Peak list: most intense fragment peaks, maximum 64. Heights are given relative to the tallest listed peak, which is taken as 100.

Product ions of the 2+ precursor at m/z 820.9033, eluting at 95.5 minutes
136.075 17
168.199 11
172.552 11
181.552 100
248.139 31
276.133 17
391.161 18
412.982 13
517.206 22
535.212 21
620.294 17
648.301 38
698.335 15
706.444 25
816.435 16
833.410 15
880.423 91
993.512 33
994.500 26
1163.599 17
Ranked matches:
1. [Carbamidomethyl]-AFDSGIIPM[Oxidation]EFVNK | very low
Neutral mass: 1639.792 Da
Assigned peaks: [(248.139, "a2"), (276.133, "b2"), (391.161, "b3"), (517.206, "b5-H2O"), (535.212, "b5"), (648.301, "b6"), (880.423, "y7"), (993.512, "y8"), (1163.599, "y10")]

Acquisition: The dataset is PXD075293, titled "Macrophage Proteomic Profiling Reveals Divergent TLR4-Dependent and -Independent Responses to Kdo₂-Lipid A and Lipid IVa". Source species: Mus musculus. Sample details: strain: immortalized bone-marrow-derived macrophages (iBMDM); material: cells; genotype: wild type; treatment: Pam3CSK4 priming then transfected Kdo2-lipid A (double stimulation); time: 6 h priming then 24 h transfection. The proteins had been digested by trypsin. Spectra from LTQ Orbitrap Elite, fragmentation method HCD.